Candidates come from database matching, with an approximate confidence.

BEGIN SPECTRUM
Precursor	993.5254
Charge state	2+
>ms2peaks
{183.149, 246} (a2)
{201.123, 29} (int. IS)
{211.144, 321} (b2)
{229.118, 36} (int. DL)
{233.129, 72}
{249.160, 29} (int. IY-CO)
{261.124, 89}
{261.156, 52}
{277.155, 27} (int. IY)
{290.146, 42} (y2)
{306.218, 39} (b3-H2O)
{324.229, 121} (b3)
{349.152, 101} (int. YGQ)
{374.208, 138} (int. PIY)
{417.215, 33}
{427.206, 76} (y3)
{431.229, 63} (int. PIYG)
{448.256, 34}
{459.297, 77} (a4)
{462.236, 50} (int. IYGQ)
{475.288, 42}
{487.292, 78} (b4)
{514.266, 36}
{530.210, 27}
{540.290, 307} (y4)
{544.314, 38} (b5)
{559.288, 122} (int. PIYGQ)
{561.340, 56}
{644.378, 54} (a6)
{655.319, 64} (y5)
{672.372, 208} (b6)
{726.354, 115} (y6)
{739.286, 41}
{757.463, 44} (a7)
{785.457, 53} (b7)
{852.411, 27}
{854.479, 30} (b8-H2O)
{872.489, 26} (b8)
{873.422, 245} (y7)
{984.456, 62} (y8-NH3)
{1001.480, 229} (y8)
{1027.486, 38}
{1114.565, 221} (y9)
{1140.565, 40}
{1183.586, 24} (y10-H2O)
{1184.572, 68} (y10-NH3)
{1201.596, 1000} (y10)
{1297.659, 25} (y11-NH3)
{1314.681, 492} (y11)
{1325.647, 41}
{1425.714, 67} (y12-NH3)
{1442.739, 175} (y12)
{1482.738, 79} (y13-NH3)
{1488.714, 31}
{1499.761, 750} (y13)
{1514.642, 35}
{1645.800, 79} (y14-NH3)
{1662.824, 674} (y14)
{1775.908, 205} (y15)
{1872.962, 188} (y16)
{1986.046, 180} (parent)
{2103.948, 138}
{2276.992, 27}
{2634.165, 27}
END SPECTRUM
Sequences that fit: {"LPIYGQISLQFADLHDR": "confident"}
Elemental formula: C91H140N24O26
Theoretical neutral mass: 1985.0371 Da
Mass error: -0.4 ppm
Intensity explained: 89%
Bonds covered: 15 of 16
Source protein: Acetyl-CoA carboxylase (ACC1, Q00955)
Position in protein: 2083-2099
Specificity: one end was not made by the enzyme

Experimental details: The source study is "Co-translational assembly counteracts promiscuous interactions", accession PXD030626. The specimen is from Saccharomyces cerevisiae. Sample conditions: material: affinity pull-down eluate. The protease used was trypsin. Mass spectrometer used: Orbitrap Fusion Lumos. Peaks come from MaxQuant's processed lists, in which most multiply charged fragments are given as 1+.